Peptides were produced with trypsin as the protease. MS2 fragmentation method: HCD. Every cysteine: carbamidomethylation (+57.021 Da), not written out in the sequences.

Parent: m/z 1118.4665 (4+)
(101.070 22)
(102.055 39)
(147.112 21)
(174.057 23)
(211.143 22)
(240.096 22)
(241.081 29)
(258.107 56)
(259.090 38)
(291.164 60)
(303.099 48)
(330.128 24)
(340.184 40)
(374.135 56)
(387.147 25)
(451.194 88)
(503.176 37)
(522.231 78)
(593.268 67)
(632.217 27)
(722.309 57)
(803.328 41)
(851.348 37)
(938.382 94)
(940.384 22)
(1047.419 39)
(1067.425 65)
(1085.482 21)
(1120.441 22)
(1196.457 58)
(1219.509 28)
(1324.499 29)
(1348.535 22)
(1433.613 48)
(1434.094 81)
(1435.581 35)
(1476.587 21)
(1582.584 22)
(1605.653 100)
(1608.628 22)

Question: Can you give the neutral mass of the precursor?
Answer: Multiplying (m/z − 1.00728) by 4 gives a neutral mass of 4469.837 Da.

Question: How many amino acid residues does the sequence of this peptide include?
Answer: 40 amino acid residues.

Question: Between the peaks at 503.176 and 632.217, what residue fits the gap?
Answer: The match is glutamate (E): gap 129.041, residue mass 129.043.

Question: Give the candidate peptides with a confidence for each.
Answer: (+42.01)-MEAEESEKAATEQEPLEGTEQTLDAEEEQEESEEAACGSK
Match confidence: high
Could also be: -

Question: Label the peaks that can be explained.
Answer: immonium Q = 101.070; immonium E = 102.055; y(1) = 147.112; b(1) = 174.057; int PL = 211.143; int EQ-18 = 240.096; int EE-18 = 241.081; int EQ = 258.107; int EE = 259.090; y(3) = 291.164; b(2) = 303.099; int EAE = 330.128; int EPL = 340.184; b(3) = 374.135; int EQE = 387.147; y(4) = 451.194; b(4) = 503.176; y(5) = 522.231; y(6) = 593.268; b(5) = 632.217; y(7) = 722.309; b(14)^2 = 803.328; y(8) = 851.348; y(9) = 938.382; b(9) = 1047.419; y(10) = 1067.425; y(20)^2 = 1120.441; y(11) = 1196.457; b(11) = 1219.509; b(12) = 1348.535; y(26)^2 = 1433.613; b(14) = 1605.653